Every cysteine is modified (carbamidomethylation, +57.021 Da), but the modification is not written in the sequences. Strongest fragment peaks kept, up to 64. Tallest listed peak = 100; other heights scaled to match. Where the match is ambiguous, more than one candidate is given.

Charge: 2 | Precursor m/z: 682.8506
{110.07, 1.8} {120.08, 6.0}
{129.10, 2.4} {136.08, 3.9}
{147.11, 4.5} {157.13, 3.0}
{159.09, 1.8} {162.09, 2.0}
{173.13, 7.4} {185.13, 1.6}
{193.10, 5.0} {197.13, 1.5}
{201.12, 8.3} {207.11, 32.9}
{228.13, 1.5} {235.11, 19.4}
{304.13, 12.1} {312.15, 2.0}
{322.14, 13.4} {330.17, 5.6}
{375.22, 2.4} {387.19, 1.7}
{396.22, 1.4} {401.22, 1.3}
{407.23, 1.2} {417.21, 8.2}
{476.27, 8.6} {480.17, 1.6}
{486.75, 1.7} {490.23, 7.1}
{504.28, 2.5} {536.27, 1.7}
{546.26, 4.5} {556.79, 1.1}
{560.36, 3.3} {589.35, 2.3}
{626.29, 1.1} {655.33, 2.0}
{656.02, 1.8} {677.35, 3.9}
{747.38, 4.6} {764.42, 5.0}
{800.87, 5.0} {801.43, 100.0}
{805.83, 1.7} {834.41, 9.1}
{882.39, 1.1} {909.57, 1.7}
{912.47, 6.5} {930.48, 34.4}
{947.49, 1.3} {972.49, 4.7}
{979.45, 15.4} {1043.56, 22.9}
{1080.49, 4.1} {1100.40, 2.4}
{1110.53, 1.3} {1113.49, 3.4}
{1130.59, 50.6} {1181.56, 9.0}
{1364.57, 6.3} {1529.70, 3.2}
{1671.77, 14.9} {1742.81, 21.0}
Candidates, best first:
1. SFSLEPDITVEK | 99%
Modifications: none; Error: -0.3 ppm; Explained intensity: 68%; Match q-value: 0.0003; Species: Mus musculus; Observed mass: 1363.687 Da; Stretches of unproven order: S1-F2, P6-D7, V10-E11
Peaks accounted for:
imm F 120.08
y1-H2O 129.10
y1 147.11
internal-SL-CO 173.13
internal-SL 201.12
a2 207.11
b2 235.11
b3-H2O 304.13
internal-SLE-H2O 312.15
b3 322.14
internal-SLE 330.17
y3 375.22
y7^2 401.22
b4-H2O 417.21
y4 476.27
b5-H2O 546.26
y10-H2O^2 556.79
y5 589.35
internal-PDITVE 655.33
y7 801.43
y8-H2O 912.47
y8 930.48
y9 1043.56
y10 1130.59

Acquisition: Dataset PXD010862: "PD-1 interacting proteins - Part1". This one is from Mus musculus. The study identifies proteins interacting with the coinhibitory receptor PD-1 in primary mouse CD4+ effector T cells by affinity purification of endogenously Twin-Strep-tagged PD-1 followed by mass spectrometry. Cells from PD-1-OST knock-in mice and from wild-type control mice were left unstimulated or treated with pervanadate for 2, 5 or 15 min, in three independent biological replicates. Conditions of this sample: material: CD4+ effector T cells; extract: Strep-Tactin affinity purification of PD-1 complexes. The sample was digested using trypsin. Acquisition was done on Orbitrap Fusion Lumos. Fragment peaks have been charge-reduced to 1+ wherever their charge could be determined.